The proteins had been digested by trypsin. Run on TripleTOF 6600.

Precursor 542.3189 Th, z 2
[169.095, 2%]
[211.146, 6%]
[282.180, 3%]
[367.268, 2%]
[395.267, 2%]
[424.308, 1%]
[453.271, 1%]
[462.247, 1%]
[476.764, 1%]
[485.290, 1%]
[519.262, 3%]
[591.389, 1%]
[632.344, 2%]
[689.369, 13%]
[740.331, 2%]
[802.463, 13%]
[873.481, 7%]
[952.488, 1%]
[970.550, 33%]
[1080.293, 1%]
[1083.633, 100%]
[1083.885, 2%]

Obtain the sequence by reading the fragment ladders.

The precursor, m/z 542.3189 with charge state 2+, has neutral mass 1082.623 Da.

Stepping through the y ions from the C-terminus, beginning from water plus a proton (19.018):
y ion 462.247: +443.229 = a gap of unknown composition
y ion 519.262: +57.015 = G
y ion 632.344: +113.082 = L/I
y ion 689.369: +57.025 = G
y ion 802.463: +113.094 = L/I
y ion 873.481: +71.018 = A
y ion 970.550: +97.069 = P
Step from the last y ion to MH+: 113.08 = L/I

Beginning at a proton (1.007), read the b ions from the N-terminus:
b2 211.146: +210.139 = a gap (could be L/I + P, in either order)
b3 282.180: +71.034 = A
b4 395.267: +113.087 = L/I

These singly charged ions give only part of the sequence: LPALGLG(443.229 Da). L = Leu or Ile.

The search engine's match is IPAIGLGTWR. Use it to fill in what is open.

443.229 Da is TWR, whose residues add up to 443.228.
Calculated mass 1082.624 Da; observed 1082.623 Da.

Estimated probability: 99%
Assigned peaks: 1083.633 prec, 970.550 y9, 689.369 y6, 802.463 y7, 873.481 y8, 211.146 b2, 282.180 b3, 519.262 y4, 169.095 internal-PA, 395.267 b4, 367.268 a4, 632.344 y5, 476.764 y9-H2O++, 462.247 y3